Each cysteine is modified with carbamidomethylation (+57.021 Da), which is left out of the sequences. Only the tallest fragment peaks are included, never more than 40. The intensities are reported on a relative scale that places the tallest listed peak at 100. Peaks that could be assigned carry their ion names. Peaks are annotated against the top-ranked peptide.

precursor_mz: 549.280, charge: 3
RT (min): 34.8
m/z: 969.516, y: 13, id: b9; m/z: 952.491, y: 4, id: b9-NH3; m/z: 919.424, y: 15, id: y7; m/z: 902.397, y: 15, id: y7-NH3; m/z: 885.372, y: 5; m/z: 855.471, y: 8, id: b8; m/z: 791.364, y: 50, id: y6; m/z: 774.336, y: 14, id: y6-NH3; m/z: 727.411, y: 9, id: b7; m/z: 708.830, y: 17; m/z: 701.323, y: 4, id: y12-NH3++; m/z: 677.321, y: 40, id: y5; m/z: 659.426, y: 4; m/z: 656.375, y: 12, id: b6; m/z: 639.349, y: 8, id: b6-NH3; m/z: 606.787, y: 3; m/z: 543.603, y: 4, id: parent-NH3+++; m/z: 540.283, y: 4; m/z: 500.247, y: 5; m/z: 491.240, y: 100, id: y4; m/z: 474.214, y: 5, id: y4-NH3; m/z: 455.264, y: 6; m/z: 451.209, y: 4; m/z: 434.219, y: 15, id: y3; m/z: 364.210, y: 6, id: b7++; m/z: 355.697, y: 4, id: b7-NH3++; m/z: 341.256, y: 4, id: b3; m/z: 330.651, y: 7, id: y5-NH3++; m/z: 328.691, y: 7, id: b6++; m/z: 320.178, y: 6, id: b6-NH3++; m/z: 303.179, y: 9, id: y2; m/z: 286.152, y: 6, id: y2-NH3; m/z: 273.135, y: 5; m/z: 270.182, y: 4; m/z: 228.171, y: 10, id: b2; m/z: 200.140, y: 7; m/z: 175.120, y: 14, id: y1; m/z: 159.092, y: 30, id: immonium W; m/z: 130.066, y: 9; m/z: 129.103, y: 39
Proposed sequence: VKLSNNAQNWGMQR
Probability correct: 0.98
Chemical formula: C69H112N24O21S | Theoretical neutral mass: 1644.8155 Da | Bond coverage: 10 of 13 | Protein: Bifunctional 3'-phosphoadenosine 5'-phosphosulfate synthase 1 (PAPSS1, O43252) | Residues: 11-24 | Observed mass: 1644.818 Da | Residues the ladder does not order: V1-K2, S4-N6

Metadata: Organism: Homo sapiens. Proteins were subjected to digestion with trypsin. MS2 fragmentation method: HCD.